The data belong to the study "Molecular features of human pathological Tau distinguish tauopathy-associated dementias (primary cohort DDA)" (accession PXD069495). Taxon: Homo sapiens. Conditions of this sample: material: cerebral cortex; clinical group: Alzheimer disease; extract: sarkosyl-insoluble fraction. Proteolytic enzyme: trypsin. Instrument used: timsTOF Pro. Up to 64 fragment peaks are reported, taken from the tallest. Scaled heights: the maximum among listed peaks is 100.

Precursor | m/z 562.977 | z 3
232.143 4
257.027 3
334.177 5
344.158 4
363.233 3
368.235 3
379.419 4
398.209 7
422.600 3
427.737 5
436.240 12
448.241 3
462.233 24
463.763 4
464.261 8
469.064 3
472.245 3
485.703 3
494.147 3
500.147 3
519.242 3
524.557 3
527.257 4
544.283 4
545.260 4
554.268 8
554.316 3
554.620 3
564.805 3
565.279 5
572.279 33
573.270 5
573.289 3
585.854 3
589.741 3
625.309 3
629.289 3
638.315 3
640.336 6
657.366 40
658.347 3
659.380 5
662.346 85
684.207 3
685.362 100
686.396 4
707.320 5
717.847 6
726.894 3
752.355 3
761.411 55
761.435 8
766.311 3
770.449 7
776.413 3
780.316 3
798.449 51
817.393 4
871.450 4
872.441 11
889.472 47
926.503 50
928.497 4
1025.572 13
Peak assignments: 232.143: y2+, 462.233: y4+, 662.346: y6+, 761.411: y7+, 889.472: y8+, 572.279: b6+, 685.362: b7+, 798.449: b8+, 926.503: b9+, 1025.572: b10+, 344.158: y3-NH3+, 545.260: y5-H2O+, 872.441: y8-NH3+, 436.240: y8-H2O++, 554.268: b6-H2O+, 334.177: b7-H2O++, 554.316: b11-NH3++, 544.283: a6+, 657.366: a7+, 770.449: a8+
Likeliest peptide: RPSSGSLIQVVTTEGR
Confidence: 90%
Molecular formula: C70H123N23O25; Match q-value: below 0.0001; Taxon: Homo sapiens; Order not fixed by the main ion series: R1-S6, V11-T12, T13-E14, G15-R16